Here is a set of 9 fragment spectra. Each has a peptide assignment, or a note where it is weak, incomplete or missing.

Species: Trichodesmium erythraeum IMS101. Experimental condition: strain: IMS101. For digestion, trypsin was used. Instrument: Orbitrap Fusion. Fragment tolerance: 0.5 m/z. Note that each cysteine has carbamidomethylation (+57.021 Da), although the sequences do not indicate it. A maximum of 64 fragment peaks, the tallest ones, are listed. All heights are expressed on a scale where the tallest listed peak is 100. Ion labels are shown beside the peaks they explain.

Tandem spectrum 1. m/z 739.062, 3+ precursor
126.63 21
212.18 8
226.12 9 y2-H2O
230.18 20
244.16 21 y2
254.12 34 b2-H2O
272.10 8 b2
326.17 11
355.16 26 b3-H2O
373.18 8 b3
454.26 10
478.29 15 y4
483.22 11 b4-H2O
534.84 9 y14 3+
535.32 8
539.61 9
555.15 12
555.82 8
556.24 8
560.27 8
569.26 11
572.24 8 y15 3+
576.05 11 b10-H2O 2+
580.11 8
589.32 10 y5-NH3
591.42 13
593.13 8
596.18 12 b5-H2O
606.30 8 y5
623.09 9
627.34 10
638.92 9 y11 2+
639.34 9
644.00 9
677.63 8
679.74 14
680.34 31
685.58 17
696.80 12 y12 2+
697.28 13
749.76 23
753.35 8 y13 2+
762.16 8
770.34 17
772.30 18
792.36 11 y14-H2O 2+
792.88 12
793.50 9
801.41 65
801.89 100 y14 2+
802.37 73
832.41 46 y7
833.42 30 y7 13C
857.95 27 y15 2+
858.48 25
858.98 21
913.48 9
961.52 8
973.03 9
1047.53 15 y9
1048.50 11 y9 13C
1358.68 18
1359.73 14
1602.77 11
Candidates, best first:
* [Acetyl]-TQTQIPLDTQSKPEKPHPK, probability 0.99
Formula: C97H159N27O32
Explained intensity: 43%
Neutral mass: 2214.164 Da

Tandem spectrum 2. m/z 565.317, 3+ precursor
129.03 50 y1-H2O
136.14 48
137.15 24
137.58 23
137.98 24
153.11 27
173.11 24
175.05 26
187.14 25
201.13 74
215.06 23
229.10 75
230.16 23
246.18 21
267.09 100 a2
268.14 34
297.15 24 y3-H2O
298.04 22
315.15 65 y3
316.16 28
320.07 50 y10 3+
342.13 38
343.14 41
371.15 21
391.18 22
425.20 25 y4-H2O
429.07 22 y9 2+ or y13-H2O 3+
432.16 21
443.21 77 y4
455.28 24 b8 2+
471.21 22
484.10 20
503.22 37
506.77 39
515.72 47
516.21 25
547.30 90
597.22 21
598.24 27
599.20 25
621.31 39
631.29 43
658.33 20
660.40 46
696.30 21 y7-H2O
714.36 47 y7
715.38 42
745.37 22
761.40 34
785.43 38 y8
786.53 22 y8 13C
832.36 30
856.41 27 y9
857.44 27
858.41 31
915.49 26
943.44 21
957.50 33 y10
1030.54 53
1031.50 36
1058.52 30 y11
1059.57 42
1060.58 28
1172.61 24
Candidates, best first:
* FFPMLTTAAGTIKPAK, probability 0.90
Formula: C80H128N18O20S
Explained intensity: 29%
Neutral mass: 1692.929 Da

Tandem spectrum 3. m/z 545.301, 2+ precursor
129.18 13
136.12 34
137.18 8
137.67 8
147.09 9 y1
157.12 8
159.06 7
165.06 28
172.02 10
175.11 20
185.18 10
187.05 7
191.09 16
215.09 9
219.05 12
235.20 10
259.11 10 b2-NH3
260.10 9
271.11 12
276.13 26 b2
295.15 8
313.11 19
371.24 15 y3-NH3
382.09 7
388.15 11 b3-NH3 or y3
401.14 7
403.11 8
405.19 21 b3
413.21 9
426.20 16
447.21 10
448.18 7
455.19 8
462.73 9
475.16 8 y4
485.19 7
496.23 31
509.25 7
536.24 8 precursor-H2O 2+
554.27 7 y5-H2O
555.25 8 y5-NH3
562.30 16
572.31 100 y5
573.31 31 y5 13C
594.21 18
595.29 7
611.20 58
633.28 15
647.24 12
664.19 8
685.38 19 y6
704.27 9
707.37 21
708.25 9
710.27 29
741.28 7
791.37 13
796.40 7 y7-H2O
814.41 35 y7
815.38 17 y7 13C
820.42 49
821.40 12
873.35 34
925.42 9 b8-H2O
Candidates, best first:
* FQEIPSQLK, probability 0.99
Formula: C50H80N12O15
Explained intensity: 33%
Neutral mass: 1088.587 Da

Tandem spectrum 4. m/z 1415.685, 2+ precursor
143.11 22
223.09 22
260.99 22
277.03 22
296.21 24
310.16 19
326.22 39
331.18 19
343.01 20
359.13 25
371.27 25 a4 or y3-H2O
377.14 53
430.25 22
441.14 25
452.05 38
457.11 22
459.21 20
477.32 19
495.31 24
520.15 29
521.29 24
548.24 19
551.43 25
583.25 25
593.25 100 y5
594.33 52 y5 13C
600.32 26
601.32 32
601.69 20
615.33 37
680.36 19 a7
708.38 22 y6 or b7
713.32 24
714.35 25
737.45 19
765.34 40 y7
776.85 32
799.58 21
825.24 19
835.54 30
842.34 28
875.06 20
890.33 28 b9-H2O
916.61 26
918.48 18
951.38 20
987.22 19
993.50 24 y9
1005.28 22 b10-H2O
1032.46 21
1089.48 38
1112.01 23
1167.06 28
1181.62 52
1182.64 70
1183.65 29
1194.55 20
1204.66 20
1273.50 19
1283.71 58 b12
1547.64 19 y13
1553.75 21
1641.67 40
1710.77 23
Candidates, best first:
* LEGVTHAAEDIFYIYDLDGDGFITR, probability 0.60
* anything else, probability 0.40
Neutral mass: 2829.355 Da

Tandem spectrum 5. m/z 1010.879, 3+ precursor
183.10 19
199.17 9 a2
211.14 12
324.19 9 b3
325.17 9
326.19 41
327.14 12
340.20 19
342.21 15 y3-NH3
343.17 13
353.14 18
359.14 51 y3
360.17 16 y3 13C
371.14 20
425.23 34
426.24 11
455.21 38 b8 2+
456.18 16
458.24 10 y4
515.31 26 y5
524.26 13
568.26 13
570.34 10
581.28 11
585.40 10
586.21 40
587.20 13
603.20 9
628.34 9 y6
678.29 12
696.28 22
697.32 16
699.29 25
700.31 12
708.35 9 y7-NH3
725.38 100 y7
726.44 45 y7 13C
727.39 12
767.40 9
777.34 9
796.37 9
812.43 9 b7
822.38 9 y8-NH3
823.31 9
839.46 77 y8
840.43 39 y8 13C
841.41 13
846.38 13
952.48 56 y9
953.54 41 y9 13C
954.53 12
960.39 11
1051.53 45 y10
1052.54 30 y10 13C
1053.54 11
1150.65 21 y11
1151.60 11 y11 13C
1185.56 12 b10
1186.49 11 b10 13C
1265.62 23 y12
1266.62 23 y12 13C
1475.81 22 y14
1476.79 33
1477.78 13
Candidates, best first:
* ILPIEDMPYLPDGTPIDVVLNPLGVPSR, probability 0.99
Formula: C139H224N32O41S
Explained intensity: 57%
Neutral mass: 3029.615 Da

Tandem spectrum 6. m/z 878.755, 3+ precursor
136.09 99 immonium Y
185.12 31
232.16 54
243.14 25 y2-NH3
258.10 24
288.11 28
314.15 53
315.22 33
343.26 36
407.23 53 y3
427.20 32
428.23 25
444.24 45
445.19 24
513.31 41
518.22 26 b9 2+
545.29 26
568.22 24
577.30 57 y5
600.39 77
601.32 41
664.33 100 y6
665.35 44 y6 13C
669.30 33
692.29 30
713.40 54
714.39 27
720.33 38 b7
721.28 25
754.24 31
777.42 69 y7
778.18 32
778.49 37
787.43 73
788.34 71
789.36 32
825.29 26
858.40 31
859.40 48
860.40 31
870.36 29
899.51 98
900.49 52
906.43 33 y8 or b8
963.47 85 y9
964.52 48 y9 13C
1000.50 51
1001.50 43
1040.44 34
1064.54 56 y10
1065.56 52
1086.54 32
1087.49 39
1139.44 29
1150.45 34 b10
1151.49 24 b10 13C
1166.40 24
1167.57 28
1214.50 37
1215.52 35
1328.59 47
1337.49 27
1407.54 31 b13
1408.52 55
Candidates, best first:
* LGAQNVHWEDEGAYTGEISGLM[Oxidation]LK, probability 0.90
Formula: C115H176N30O39S
Explained intensity: 30%
Neutral mass: 2633.243 Da

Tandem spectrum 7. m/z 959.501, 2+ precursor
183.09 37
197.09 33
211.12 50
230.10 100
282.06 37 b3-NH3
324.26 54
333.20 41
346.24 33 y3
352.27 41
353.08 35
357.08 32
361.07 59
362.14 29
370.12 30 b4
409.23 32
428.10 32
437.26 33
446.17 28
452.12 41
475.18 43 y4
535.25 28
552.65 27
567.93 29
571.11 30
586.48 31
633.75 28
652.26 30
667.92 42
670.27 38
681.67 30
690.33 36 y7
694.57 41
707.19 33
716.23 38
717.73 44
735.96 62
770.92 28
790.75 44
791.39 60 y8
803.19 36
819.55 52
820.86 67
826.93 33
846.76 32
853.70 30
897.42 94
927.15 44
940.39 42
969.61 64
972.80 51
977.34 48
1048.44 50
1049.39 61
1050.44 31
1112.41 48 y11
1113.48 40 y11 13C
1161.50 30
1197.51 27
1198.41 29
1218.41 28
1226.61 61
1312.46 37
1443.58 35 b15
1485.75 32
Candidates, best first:
* QLGAPLLISSM[Oxidation]TGGTEQAK, probability 0.90
Formula: C81H140N22O29S
Explained intensity: 14%
Neutral mass: 1916.987 Da

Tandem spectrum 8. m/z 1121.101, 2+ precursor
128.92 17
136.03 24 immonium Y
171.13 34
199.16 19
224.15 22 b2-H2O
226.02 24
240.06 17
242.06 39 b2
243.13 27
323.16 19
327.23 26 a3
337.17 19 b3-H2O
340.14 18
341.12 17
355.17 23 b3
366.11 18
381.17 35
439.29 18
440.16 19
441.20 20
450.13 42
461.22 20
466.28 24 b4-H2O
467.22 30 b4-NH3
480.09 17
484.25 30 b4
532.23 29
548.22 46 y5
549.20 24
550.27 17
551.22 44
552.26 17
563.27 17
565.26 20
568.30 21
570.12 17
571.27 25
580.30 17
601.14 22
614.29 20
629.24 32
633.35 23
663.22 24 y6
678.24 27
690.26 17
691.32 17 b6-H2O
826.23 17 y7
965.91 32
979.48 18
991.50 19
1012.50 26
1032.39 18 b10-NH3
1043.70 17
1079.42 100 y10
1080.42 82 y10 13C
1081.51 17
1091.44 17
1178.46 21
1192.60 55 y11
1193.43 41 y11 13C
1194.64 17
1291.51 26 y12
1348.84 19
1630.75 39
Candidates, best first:
* QILEQPGALVLPGVYDCIGAK, probability 0.90
Formula: C101H165N25O30S
Explained intensity: 40%
Neutral mass: 2240.187 Da

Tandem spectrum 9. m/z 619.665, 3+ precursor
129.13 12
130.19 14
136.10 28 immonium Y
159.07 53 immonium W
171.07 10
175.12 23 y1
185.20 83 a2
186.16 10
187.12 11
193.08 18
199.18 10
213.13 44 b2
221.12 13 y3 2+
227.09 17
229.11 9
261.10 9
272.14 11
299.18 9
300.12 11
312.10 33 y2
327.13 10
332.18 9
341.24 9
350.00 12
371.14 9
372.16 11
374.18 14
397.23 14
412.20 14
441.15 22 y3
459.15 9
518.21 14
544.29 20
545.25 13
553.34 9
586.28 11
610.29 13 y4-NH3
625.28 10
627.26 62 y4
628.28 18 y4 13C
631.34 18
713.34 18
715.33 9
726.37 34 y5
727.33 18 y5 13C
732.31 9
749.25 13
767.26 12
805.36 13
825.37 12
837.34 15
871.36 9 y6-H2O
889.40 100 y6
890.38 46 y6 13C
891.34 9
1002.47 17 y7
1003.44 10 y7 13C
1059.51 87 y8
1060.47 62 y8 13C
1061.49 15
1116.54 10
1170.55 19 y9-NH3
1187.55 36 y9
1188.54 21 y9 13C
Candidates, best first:
* LVLGTWQGIYVWEHR, probability 0.99
Formula: C89H129N23O21
Explained intensity: 63%
Neutral mass: 1855.973 Da